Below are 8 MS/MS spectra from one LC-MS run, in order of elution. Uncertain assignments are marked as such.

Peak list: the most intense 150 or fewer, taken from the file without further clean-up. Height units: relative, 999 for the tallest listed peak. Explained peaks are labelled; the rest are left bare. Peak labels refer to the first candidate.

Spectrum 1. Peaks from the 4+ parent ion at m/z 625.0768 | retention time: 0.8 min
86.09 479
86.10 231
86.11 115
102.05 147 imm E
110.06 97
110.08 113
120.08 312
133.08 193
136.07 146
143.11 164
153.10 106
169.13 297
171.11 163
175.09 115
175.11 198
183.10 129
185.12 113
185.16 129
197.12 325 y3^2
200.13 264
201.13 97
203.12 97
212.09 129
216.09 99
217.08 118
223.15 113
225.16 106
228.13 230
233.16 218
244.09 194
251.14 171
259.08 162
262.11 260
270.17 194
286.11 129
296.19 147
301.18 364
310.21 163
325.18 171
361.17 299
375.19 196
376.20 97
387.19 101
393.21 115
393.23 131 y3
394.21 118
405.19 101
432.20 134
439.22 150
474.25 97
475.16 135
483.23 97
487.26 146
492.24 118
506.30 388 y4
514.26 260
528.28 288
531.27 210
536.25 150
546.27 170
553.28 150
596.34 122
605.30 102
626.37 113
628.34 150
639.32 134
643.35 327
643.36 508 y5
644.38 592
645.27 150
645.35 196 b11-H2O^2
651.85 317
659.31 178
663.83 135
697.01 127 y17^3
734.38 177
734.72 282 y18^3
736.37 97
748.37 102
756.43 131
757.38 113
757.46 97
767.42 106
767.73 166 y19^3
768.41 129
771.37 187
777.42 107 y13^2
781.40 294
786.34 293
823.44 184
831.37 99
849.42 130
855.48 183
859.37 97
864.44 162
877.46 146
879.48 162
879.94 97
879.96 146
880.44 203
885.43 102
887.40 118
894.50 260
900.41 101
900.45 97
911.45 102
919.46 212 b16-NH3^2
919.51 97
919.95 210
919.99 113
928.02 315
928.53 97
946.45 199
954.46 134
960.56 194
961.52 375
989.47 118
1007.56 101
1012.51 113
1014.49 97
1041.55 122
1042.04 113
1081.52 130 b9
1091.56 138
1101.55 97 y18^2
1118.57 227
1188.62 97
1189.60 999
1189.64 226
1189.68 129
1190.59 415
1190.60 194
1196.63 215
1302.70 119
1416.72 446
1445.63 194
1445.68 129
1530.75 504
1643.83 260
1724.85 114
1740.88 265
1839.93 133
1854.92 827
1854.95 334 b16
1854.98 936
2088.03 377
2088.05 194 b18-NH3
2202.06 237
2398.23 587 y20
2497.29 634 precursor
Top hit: VPVIYEENHLLPM(+15.99)GFVHLAFR, probability 90%
Monoisotopic mass: 2496.2988 Da
Species: Helicobacter pylori

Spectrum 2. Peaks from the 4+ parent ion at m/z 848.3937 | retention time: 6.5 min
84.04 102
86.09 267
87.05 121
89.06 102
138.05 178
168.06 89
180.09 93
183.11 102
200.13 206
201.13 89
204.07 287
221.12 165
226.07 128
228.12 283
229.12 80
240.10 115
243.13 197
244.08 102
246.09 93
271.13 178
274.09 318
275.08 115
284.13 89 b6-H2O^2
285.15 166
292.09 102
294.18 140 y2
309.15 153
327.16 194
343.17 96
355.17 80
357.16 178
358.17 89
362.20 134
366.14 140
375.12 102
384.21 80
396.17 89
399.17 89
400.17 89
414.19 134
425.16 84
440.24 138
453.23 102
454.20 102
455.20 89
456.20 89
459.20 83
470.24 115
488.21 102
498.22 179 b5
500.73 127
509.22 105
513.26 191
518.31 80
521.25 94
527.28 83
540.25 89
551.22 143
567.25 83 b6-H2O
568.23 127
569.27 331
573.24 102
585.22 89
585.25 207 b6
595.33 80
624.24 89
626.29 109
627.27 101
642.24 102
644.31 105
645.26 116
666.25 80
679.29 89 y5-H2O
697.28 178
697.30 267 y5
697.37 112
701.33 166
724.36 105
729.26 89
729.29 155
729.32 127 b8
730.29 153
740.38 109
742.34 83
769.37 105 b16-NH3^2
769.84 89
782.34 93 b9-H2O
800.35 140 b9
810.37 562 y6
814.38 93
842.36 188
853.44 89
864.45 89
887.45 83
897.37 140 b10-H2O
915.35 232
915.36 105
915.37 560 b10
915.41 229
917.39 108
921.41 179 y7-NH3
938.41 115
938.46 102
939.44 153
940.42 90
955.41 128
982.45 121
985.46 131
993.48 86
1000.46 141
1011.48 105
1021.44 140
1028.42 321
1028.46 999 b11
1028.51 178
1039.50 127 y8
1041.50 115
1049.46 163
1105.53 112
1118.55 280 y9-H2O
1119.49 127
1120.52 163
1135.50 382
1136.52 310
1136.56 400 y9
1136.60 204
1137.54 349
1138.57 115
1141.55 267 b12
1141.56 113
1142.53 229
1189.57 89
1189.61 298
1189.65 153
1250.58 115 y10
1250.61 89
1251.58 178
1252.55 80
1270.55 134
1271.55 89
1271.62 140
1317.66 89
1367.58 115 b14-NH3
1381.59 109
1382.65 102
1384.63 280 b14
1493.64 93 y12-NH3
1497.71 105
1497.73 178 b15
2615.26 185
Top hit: SVSSHSGSADLLENLGVNIEMNPTQLENC(+57.02)FK, probability 90%
Monoisotopic mass: 3389.5868 Da
Species: Helicobacter pylori

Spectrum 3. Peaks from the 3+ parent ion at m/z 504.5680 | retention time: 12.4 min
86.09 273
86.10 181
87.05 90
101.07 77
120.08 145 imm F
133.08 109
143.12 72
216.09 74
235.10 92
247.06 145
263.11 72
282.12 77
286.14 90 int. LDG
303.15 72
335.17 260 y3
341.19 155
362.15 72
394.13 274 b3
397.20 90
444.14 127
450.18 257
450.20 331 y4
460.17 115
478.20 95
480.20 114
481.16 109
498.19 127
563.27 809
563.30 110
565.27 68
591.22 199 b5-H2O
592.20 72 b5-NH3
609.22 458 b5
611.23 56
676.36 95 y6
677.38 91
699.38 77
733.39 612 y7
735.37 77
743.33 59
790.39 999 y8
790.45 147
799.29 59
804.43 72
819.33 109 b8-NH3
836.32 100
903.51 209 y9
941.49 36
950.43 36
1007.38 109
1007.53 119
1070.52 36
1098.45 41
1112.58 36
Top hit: MDFSQLGGLLDGMK, probability 90%
Monoisotopic mass: 1510.7160 Da
Species: Helicobacter pylori

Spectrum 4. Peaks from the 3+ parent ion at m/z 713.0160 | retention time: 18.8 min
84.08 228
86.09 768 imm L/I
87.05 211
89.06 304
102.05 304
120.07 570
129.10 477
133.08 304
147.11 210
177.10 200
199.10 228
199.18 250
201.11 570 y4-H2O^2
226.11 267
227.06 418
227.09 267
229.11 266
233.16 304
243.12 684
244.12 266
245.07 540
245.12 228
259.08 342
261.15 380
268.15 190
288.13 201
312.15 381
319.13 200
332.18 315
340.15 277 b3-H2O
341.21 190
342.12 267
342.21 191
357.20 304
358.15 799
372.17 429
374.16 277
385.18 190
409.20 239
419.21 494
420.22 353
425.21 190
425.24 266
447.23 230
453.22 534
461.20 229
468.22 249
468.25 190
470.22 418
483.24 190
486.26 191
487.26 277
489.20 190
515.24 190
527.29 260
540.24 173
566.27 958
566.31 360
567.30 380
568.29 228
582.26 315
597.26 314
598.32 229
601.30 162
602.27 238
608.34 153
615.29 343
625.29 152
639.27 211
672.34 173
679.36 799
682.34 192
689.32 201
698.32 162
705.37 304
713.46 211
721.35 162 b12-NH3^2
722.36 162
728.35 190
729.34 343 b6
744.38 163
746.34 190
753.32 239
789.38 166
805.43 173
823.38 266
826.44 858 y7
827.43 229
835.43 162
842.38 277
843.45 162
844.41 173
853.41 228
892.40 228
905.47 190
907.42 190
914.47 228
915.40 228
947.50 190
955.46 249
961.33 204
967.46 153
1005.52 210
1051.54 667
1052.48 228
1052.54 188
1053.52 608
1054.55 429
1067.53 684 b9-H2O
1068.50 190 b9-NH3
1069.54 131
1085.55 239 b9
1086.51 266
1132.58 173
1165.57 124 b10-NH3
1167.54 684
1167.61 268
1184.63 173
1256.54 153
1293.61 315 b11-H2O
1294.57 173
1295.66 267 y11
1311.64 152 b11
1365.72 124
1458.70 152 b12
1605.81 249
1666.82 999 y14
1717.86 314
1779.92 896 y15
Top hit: EDLLEELKDPEFLFSANK, probability 90%
Monoisotopic mass: 2136.0627 Da

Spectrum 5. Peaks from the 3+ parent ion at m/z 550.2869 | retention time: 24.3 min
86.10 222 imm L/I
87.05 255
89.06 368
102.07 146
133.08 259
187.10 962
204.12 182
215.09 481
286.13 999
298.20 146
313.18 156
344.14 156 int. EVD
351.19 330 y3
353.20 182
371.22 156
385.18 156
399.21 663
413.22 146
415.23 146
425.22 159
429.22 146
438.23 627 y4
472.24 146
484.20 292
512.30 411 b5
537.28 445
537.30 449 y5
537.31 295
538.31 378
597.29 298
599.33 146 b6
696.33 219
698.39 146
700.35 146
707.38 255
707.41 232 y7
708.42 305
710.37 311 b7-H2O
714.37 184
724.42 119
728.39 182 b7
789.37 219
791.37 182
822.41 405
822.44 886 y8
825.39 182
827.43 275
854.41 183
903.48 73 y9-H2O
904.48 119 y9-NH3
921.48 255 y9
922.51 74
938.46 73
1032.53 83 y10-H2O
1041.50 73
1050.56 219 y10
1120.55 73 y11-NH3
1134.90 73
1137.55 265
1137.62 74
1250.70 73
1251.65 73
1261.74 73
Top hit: DVAILSEVDGIVSFGK, probability 90%
Monoisotopic mass: 1647.8720 Da
Species: Helicobacter pylori

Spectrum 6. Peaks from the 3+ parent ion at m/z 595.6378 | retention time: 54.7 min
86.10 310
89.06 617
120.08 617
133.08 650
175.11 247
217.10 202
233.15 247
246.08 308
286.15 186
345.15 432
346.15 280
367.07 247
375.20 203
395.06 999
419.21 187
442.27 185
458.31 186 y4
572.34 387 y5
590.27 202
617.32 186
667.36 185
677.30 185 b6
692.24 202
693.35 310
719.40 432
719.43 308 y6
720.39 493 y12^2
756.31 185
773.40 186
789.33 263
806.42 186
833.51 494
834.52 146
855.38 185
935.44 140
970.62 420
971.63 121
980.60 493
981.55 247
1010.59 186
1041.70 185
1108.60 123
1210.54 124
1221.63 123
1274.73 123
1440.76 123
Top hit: MNVANFQFLFNLGLR via the M+1 peak, probability 30% / VNMANFQFLFNLGLR via the M+1 peak, probability 25% / MNVANFQFLFDLGLR, probability 5%
More than one peptide fits the precursor and some of the fragments.

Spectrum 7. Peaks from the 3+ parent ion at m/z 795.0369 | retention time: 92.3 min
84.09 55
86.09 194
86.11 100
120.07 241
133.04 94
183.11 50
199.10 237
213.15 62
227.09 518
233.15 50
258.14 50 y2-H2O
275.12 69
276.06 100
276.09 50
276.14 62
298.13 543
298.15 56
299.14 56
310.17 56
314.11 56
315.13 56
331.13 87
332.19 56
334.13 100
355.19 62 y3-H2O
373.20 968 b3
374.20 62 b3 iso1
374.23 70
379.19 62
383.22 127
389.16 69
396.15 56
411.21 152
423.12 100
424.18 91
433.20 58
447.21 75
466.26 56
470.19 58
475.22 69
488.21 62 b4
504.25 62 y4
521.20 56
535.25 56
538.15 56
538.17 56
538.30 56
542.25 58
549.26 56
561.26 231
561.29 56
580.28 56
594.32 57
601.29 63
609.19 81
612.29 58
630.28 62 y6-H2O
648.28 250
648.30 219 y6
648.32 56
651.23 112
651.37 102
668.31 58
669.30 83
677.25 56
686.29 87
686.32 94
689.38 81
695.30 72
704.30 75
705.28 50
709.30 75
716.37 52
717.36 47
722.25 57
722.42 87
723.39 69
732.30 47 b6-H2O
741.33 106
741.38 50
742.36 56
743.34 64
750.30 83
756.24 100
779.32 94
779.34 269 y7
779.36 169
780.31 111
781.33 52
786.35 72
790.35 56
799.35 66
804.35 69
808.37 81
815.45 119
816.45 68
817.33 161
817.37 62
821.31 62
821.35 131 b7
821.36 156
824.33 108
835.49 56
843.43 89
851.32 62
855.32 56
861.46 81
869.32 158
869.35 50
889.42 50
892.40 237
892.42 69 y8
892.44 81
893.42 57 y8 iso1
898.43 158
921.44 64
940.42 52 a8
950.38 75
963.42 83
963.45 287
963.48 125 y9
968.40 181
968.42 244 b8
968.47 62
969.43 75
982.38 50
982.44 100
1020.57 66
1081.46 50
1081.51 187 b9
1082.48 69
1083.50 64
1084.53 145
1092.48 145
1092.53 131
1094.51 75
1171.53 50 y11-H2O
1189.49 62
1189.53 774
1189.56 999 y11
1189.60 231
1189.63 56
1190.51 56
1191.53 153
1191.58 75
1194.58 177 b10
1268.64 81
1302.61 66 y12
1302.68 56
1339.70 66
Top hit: VLC(+57.02)DFDAFLLPEALMSGMPEK, probability 99%
Monoisotopic mass: 2382.1310 Da
Species: Helicobacter pylori

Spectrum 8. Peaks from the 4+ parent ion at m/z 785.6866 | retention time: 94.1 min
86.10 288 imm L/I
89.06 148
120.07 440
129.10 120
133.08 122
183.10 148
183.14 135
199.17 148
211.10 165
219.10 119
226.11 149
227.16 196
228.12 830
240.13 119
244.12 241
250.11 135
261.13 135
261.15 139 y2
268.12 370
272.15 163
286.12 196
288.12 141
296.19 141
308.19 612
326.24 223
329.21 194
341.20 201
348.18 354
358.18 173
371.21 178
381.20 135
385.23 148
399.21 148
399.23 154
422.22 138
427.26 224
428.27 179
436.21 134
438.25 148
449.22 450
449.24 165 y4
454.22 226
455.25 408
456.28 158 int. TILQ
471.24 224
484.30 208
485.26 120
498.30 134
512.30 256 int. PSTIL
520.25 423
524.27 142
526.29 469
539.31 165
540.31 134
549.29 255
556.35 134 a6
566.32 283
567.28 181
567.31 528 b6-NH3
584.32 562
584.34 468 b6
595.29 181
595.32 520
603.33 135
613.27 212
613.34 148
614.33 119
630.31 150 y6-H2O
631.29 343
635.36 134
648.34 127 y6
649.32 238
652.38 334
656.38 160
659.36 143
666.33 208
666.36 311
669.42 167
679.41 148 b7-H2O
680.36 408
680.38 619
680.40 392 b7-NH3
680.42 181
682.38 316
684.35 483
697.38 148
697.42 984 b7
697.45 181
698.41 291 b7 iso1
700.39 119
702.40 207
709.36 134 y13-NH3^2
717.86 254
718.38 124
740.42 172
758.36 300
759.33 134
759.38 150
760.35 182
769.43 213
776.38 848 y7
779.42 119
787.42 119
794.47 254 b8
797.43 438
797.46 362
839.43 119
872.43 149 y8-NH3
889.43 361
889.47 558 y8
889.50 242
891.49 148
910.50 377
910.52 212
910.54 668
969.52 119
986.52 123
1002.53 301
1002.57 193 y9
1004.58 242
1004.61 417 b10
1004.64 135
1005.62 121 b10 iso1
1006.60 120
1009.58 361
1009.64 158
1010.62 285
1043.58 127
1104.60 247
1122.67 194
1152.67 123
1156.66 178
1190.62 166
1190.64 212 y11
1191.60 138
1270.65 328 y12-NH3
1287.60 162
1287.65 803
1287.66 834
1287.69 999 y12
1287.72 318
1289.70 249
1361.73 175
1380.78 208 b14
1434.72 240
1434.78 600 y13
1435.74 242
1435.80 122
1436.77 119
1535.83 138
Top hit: LNLSGVIPPIFASALLVFPSTILQQATSNK, probability 90%
Monoisotopic mass: 3138.7693 Da
Species: Helicobacter pylori

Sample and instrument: Conditions of this sample: organism: Helicobacter pylori. Proteolytic enzyme: trypsin.